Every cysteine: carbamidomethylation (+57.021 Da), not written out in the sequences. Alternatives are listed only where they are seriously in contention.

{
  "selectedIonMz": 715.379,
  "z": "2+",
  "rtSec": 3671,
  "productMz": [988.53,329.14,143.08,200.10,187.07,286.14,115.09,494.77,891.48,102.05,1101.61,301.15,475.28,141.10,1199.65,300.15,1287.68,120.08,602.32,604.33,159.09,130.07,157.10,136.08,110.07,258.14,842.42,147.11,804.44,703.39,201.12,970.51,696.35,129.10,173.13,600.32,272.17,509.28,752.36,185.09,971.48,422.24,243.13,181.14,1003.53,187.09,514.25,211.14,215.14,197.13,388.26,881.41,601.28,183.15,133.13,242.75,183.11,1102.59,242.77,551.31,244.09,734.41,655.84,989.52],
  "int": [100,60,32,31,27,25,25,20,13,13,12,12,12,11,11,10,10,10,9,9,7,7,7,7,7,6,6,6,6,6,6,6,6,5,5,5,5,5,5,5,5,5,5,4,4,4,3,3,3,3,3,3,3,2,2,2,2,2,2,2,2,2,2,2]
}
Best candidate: [Carbamyl]-VGELPSTVESLQK
Match probability: 0.99
Other candidates: n/a
PTMs: carbamylation on the N-terminus | Formula: C61H104N16O23 | Theoretical neutral mass: 1428.7460 Da | Organism: Homo sapiens
Interpreted peaks: y1 (147.11); y3 (388.26); y4 (475.28); y5 (604.33); y6 (703.39); y7 (804.44); y8 (891.48); y9 (988.53); y9 2+ (494.77); y10 (1101.61); y10 2+ (551.31); y12 (1287.68); b1 (143.08); b2 (200.10); b3 (329.14); y1-H2O (129.10); y2-NH3 (258.14); y9-H2O (970.51); a1 (115.09); a3 (301.15); int. PS-CO (157.10); int. TV-CO (173.13); int. TV-H2O (183.11); int. LP-CO (183.15); int. PS (185.09); int. GE (187.07); int. TV (201.12); int. LP (211.14); int. EL-CO (215.14); int. EL (243.13); int. PST (286.14); int. PSTVE (514.25); int. PSTVES (601.28); Imm-E (102.05)

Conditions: Species of origin: Homo sapiens. Sample conditions: strain: HCA2-hTert; material: primary fibroblasts; genotype: wild type; treatment: heavy SILAC labeling (13C6 Arg, 13C6 Lys); time: 4 days of labeling; medium: SILAC MEM with 15% dialyzed FBS; setting: confluent quiescent culture; fraction: 3. Precursor fragmentation: HCD.